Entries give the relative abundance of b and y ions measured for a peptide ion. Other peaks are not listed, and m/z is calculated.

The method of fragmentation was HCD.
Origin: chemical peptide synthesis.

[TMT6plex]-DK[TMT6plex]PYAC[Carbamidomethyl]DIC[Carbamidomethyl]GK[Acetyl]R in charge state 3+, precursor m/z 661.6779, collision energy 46
175.119(67) (y1)
345.197(100) (b1)
351.731(23) (b2^2)
400.258(8) (b3^2)
402.246(20) (y3)
481.789(23) (b4^2)
517.308(20) (b5^2)
562.277(21) (y4)
597.323(9) (b6^2)
654.837(58) (b7^2)
675.361(69) (y5)
702.455(6) (b2)
790.388(12) (y6)
791.394(5) (b9^2)
819.905(4) (b10^2)
950.418(9) (y7)
962.571(3) (b4)
1021.455(10) (y8)
1184.519(5) (y9)
1281.571(17) (y10)

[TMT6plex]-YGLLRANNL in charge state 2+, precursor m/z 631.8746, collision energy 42
132.102(3) (y1)
246.145(6) (y2)
360.188(2) (y3)
393.234(24) (b1)
416.766(19) (b5^2)
431.225(1) (y4)
450.255(35) (b2)
452.284(3) (b6^2)
509.306(14) (b7^2)
563.339(100) (b3)
566.327(9) (b8^2)
587.326(7) (y5)
676.423(38) (b4)
700.410(7) (y6)
813.494(3) (y7)
832.524(2) (b5)
870.516(18) (y8)

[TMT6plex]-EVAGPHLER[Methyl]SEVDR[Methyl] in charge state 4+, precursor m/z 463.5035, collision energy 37
189.135(49) (y1)
304.162(6) (y2)
359.213(42) (b1)
390.207(26) (y9^3)
395.214(10) (y6^2)
403.230(13) (y3)
410.729(12) (b6^2)
422.558(11) (y10^3)
441.565(9) (y11^3)
458.281(58) (b2)
459.736(21) (y7^2)
465.244(5) (y12^3)
467.271(3) (b7^2)
483.595(3) (b11^3)
516.278(92) (y8^2)
529.318(32) (b3)
531.793(3) (b8^2)
532.273(6) (y4)
554.960(5) (b13^3)
584.807(69) (y9^2)
586.340(100) (b4)
619.305(11) (y5)
633.333(16) (y10^2)
661.844(16) (y11^2)
683.393(3) (b5)
697.363(12) (y12^2)
746.897(4) (y13^2)

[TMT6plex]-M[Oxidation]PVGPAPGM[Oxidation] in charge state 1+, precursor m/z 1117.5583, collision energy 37
166.053(10) (y1)
223.075(12) (y2)
320.127(100) (y3)
377.206(80) (b1)
391.165(5) (y4)
474.258(13) (b2)
488.217(8) (y5)
545.239(11) (y6)
573.327(28) (b3)
630.348(22) (b4)
644.307(1) (y7)
727.401(2) (b5)
741.360(12) (y8)
798.438(13) (b6)
952.512(1) (b8)

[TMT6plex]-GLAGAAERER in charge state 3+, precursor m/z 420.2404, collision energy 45
175.119(85) (y1)
230.635(12) (y3^2)
287.192(80) (b1)
304.162(27) (y2)
330.675(3) (y5^2)
394.704(5) (y7^2)
400.276(100) (b2)
430.223(10) (y8^2)
460.263(3) (y3)
471.313(54) (b3)
486.765(3) (y9^2)
528.334(77) (b4)
599.371(18) (b5)
660.342(1) (y5)
670.409(5) (b6)
731.379(2) (y6)
788.401(5) (y7)
859.438(5) (y8)

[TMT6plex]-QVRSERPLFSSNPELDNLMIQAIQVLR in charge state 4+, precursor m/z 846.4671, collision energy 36
120.081(5) (imm F)
175.119(16) (y1)
288.203(7) (y2)
387.271(10) (y3)
414.259(1) (y7^2)
415.240(3) (b5^2)
470.801(1) (y8^2)
493.291(3) (b6^2)
515.330(20) (y4)
544.300(11) (b12^3)
576.651(5) (b13^3)
619.665(44) (b14^3)
628.414(33) (y5)
657.360(14) (b15^3)
671.893(2) (b9^2)
695.702(83) (b16^3)
699.451(60) (y6)
715.409(1) (b10^2)
733.717(91) (b17^3)
771.411(52) (b18^3)
815.092(9) (b19^3)
815.947(36) (b12^2)
827.510(100) (y7)
852.786(5) (b20^3)
864.473(1) (b13^2)
895.472(6) (b21^3)
919.151(3) (b22^3)
928.994(45) (b14^2)
940.594(82) (y8)
977.525(2) (y17^2)
985.536(15) (b15^2)
1043.050(80) (b16^2)
1071.634(71) (y9)
1100.071(99) (b17^2)
1156.613(37) (b18^2)
1184.718(9) (y10)
1199.644(5) (y21^2)
1222.134(37) (b19^2)
1278.676(7) (b20^2)
1298.761(6) (y11)
1378.224(2) (b22^2)
1413.788(7) (y12)

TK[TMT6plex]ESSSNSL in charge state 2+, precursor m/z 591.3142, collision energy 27
132.102(5) (y1)
219.134(47) (y2)
333.177(17) (y3)
420.209(8) (y4)
425.229(4) (b6^2)
459.313(38) (b2)
482.251(36) (b7^2)
507.241(5) (y5)
525.767(100) (b8^2)
588.355(31) (b3)
675.387(33) (b4)
723.316(8) (y7)
762.419(40) (b5)
849.452(43) (b6)
963.494(37) (b7)
1050.526(7) (b8)